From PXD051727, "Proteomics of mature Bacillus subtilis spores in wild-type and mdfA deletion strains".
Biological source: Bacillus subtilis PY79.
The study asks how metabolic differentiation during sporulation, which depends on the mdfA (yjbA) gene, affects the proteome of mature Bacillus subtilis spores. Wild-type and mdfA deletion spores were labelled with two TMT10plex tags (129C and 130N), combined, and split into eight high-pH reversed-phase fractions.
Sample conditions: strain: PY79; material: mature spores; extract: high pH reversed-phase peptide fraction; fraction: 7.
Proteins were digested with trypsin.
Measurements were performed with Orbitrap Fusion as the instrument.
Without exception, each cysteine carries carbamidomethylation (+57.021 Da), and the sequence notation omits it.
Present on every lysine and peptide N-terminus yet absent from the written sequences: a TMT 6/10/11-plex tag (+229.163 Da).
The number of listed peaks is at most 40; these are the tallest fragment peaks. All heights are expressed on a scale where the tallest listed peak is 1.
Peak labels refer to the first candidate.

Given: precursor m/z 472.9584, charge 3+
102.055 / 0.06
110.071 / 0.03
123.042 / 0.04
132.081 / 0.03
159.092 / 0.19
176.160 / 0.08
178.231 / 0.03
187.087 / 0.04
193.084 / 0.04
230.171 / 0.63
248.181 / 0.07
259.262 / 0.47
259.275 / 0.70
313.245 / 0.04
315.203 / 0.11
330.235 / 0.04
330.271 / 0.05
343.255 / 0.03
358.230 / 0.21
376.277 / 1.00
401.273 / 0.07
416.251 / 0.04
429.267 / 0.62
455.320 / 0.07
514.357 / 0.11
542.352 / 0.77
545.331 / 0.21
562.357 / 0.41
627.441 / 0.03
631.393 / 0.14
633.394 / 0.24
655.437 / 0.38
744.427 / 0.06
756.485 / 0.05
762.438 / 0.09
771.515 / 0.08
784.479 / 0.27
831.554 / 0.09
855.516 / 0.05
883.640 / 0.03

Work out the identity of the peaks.
m/z 376.28: y1
m/z 542.35: b3
m/z 230.17: cleaved tag
m/z 429.27: b2
m/z 562.36: y2
m/z 655.44: b4
m/z 784.48: b5
m/z 633.39: y3
m/z 358.23: b1
m/z 545.33: y2-NH3
m/z 159.09: Imm-W
m/z 514.36: a3
m/z 762.44: y4
m/z 401.27: a2
m/z 102.06: Imm-E
m/z 744.43: y4-H2O
m/z 756.49: a5
m/z 855.52: b6
m/z 330.24: a1
m/z 627.44: a4

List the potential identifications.
QALLEAWK
Estimated probability: 99%
Next best: none

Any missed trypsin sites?
There are none.

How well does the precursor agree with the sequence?
Theoretical m/z = 472.9587, thus error = -0.6 ppm.